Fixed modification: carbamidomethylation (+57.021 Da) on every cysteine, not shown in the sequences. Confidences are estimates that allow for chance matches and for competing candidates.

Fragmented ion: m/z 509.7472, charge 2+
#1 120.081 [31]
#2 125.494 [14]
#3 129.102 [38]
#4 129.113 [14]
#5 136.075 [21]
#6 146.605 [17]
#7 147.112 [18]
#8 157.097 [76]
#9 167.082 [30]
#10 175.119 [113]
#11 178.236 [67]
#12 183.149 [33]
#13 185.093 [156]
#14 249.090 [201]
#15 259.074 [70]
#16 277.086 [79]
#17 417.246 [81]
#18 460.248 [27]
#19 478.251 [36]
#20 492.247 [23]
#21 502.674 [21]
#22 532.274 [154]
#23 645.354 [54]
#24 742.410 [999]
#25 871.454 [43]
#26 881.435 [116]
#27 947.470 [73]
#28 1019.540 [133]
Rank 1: M[Oxidation]EPIDIER
Reliability: 99%
PTMs: oxidation on M1; Chemical formula: C42H71N11O16S; Calculated monoisotopic mass: 1017.4801 Da; Share of listed intensity explained: 66%; Residues the ladder does not order: I6-E7
Ion assignments:
m/z 129.113: imm R
m/z 175.119: y1
m/z 249.090: a2
m/z 259.074: b2-H2O
m/z 277.086: b2
m/z 417.246: y3
m/z 532.274: y4
m/z 645.354: y5
m/z 742.410: y6
m/z 871.454: y7

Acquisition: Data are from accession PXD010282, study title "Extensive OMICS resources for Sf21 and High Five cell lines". Species in the dataset: Spodoptera frugiperda and Trichoplusia ni. The sample: strain: High Five; material: cells; extract: tryptic peptides, high pH reversed-phase prefractionated; method: MaxQuant Andromeda peak list, HCD FTMS. Digest: trypsin. Multiply charged fragments may be listed at their singly charged m/z, since the data were charge-deconvoluted.